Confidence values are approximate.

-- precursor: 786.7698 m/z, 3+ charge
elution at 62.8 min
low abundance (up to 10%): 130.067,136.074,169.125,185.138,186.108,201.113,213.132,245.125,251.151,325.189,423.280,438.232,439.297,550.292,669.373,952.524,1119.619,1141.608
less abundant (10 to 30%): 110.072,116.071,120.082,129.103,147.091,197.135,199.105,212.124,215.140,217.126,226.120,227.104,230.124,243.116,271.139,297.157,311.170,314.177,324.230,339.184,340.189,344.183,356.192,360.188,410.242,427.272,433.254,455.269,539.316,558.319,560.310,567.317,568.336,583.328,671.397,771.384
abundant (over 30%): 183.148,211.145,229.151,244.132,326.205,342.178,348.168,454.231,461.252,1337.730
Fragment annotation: y6 (771.384) | y10 (1141.608) | y12 (1337.730) | y12 2+ (669.373) | y17 2+ (952.524) | b3 (271.139) | b4 (342.178) | b5 (455.269) | b5-NH3 (438.232) | a2 (129.103) | a5 (427.272) | Imm-H (110.072)
Sequence: VGNALPLENIPVGTVIHNIEMK (prob. 0.85)
Calculated monoisotopic mass: 2357.2777 Da; Intensity explained: 16%; Cleavages seen: 6 of 21; From protein: Large ribosomal subunit protein uL2 (rplB, Q839G1); Protein positions: 126-147; Protein's organism: Enterococcus faecalis; Measured neutral mass: 2357.288 Da

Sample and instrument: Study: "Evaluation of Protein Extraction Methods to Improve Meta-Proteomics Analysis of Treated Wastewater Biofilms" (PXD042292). Digested with trypsin. Instrument of acquisition: Q Exactive HF.